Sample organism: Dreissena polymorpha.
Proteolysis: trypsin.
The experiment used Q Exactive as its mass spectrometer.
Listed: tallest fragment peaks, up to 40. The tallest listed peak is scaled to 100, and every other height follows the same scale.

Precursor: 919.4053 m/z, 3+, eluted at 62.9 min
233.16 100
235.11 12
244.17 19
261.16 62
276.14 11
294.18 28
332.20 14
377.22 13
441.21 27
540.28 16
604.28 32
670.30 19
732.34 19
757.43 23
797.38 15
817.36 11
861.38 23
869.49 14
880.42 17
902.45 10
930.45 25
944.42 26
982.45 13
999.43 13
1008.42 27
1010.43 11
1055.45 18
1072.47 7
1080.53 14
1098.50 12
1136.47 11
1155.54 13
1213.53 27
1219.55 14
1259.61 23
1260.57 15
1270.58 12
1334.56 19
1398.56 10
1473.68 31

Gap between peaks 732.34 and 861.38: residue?
Observed 129.04, residue mass 129.04, matched to glutamate (E).

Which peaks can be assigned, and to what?
294.18: y2 +FK, 441.21: y3 +M[Oxidation], 604.28: y4 +Y, 732.34: y5 +Q, 861.38: y6 +E, 1008.42: y7 +M[Oxidation], 1136.47: y8 +Q, 1398.56: y10 +DF, 261.16: b2 +FL, 332.20: b3 +A, 817.36: b7, 930.45: b8 +L, 1473.68: b14, 377.22: y3-CH4SO, 540.28: y4-CH4SO, 797.38: y6-CH4SO, 944.42: y7-CH4SO, 1072.47: y8-CH4SO, 1334.56: y10-CH4SO, 233.16: a2, 902.45: a8, 276.14: FQ internal

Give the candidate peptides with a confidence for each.
FLAC[Carbamidomethyl]STHLGGTNVDFQM[Oxidation]EQYM[Oxidation]FK (prob. 0.90)